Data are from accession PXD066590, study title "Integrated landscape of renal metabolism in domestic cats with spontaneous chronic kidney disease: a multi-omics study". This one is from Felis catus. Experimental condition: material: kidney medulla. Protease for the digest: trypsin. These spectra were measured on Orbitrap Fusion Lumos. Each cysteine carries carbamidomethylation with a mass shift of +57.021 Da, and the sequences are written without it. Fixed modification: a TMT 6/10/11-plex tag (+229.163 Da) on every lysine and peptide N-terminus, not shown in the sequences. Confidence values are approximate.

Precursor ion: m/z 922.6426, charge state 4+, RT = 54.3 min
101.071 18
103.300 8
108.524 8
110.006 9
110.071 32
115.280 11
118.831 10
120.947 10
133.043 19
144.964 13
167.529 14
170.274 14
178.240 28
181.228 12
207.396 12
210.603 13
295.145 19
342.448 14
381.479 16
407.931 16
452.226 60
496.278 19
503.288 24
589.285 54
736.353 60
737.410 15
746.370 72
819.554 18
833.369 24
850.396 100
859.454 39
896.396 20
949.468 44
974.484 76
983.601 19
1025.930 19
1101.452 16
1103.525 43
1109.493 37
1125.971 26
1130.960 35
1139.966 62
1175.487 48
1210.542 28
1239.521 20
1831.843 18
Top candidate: LCQDIDECESGTHQCSEAQTCVNFHGGYR
Estimated confidence: 99%
Chemical formula: C146[13C]4H228N45[15N]O55S4
Monoisotopic mass: 3686.5446 Da
Precursor mass error: -0.9 ppm
Explained intensity: 72%
Bond coverage: 15 of 28
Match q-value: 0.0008
Identified fragments:
immonium Q: 101.071
immonium H: 110.071
immonium C(cam): 133.043
y5²⁺: 295.145
y4: 452.226
b2: 503.288
y5: 589.285
y6: 736.353
b4: 746.370
y7-NH3: 833.369
y7: 850.396
b5: 859.454
y8: 949.468
b6: 974.484
y17²⁺: 1025.930
b7: 1103.525
y9: 1109.493
b17-H2O²⁺: 1130.960
b17²⁺: 1139.966
b18²⁺: 1175.487
y10: 1210.542
b19²⁺: 1239.521